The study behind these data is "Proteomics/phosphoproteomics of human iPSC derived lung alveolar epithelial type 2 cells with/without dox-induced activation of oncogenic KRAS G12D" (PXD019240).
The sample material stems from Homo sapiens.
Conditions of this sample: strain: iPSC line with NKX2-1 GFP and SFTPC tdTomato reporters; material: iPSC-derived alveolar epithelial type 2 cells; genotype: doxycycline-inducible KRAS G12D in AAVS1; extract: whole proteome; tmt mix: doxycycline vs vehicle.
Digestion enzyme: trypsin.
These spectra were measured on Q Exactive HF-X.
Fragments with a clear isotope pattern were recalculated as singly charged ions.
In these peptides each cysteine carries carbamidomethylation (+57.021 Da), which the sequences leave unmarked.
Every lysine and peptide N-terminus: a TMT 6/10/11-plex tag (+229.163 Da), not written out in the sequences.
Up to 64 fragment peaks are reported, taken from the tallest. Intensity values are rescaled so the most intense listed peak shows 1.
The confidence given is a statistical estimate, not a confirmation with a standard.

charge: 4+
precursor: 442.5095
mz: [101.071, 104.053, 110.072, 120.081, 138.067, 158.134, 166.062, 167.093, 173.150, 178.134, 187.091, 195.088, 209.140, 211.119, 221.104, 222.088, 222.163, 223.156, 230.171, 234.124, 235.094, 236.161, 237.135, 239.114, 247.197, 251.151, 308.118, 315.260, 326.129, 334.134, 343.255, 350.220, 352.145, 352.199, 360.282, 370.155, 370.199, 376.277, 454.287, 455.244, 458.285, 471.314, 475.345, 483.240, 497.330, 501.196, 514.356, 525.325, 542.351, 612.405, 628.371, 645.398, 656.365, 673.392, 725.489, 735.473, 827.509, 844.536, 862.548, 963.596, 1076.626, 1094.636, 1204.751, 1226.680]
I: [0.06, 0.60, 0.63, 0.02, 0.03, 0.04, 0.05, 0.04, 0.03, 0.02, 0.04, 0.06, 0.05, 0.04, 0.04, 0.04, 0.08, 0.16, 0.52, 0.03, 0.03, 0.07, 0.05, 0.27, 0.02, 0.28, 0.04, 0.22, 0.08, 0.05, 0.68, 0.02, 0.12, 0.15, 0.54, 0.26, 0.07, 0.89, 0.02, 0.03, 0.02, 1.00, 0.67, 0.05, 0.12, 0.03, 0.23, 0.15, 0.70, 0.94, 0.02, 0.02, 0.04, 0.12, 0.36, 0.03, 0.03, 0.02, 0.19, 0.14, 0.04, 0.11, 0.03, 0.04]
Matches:
- LQAMMTHLHVK [very strong]
Precursor error: -0.7 ppm | Matched intensity: 85% | Backbone bonds with an ion: 10 of 10 | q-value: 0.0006 | Protein match: Forkhead box protein P1 (FOXP1, Q9H334) | Protein positions: 362-372 | Observed mass: 1766.009 Da
Ions assigned: 101.071 (imm(Q)), 104.053 (imm(M)), 110.072 (imm(H)), 209.140 (HV-CO internal), 211.119 (TH-CO internal), 221.104 (TH-H2O internal), 223.156 (HL-CO internal), 230.171 (cleaved tag), 237.135 (HV internal), 239.114 (TH internal), 251.151 (HL internal), 315.260 (a1+), 343.255 (b1+), 350.220 (LHV internal), 352.145 (MTH-H2O internal), 352.199 (THL internal), 370.155 (MTH internal), 376.277 (y1+), 454.287 (b2-NH3+), 471.314 (b2+), 475.345 (y2+), 483.240 (MTHL internal), 501.196 (MMTH internal), 514.356 (a3+), 525.325 (b3-NH3+), 542.351 (b3+), 612.405 (y3+), 645.398 (a4+), 656.365 (b4-NH3+), 673.392 (b4+), 725.489 (y4+), 862.548 (y5+), 963.596 (y6+), 1076.626 (y7-H2O+), 1094.636 (y7+)